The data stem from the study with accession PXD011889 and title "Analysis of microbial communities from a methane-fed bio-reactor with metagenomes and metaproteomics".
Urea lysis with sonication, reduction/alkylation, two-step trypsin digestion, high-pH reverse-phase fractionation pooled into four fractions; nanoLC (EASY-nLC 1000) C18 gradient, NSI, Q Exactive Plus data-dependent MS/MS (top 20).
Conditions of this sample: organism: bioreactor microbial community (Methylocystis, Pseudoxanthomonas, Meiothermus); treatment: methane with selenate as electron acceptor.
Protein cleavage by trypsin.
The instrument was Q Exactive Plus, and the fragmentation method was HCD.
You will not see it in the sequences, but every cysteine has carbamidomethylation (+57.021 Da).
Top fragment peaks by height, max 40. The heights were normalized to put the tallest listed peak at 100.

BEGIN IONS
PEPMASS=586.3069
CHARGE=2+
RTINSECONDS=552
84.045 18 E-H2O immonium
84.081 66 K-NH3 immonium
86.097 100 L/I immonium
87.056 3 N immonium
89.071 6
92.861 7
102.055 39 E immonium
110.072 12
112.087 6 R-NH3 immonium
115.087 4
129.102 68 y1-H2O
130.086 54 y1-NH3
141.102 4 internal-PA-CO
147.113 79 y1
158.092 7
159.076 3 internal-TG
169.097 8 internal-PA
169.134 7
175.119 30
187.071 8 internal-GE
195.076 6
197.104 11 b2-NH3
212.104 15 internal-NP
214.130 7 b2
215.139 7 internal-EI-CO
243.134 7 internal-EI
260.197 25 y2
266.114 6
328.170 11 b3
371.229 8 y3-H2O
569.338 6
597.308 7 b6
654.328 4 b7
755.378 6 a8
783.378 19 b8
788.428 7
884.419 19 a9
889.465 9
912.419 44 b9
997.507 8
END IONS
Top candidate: GRNPATGEEIK
Chance of being right: 0.99
Chemical formula: C48H82N16O18
Calculated monoisotopic mass: 1170.5993 Da
Precursor error: -0.0 ppm
Share of listed intensity explained: 85%
Observed mass: 1170.599 Da
Order not fixed by the main ion series: G1-R2, P4-T6